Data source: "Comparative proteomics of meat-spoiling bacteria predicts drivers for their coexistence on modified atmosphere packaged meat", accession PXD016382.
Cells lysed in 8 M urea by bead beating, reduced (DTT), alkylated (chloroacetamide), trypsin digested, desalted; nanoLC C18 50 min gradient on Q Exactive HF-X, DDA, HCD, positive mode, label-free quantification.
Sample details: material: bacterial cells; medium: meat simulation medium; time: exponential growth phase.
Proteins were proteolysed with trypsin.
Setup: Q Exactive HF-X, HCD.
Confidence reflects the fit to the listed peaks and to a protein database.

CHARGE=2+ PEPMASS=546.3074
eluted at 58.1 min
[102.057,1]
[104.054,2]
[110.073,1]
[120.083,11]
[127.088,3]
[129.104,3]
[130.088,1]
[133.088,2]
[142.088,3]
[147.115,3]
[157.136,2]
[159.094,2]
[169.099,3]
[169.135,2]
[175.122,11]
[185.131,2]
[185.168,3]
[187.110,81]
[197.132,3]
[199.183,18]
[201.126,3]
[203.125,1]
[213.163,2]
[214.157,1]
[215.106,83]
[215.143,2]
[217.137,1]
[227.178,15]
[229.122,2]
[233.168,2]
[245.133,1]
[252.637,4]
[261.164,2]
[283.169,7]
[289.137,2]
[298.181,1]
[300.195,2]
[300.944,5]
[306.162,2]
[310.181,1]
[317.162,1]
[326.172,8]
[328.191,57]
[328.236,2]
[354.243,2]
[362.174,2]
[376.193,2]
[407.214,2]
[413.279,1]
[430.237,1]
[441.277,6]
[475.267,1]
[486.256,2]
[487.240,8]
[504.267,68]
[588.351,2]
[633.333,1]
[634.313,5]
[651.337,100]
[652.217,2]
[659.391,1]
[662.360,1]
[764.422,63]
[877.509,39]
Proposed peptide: DVLLFPTMR [99%]
Calculated monoisotopic mass: 1090.5845 Da | Cleavages seen: 7 of 8
Peak assignments:
104.054: immonium M
120.083: immonium F
175.122: y1
185.168: internal VL-28
187.110: a2
199.183: internal LL-28
213.163: internal VL
215.106: b2
217.137: internal FP-28
227.178: internal LL
233.168: internal LF-28
245.133: internal FP
252.637: y4^2
261.164: internal LF
289.137: y2-17
300.195: a3
306.162: y2
310.181: b3-18
326.172: y5^2
328.191: b3
407.214: y3
413.279: a4
441.277: b4
486.256: y4-18
487.240: y4-17
504.267: y4
588.351: b5
633.333: y5-18
634.313: y5-17
651.337: y5
764.422: y6
877.509: y7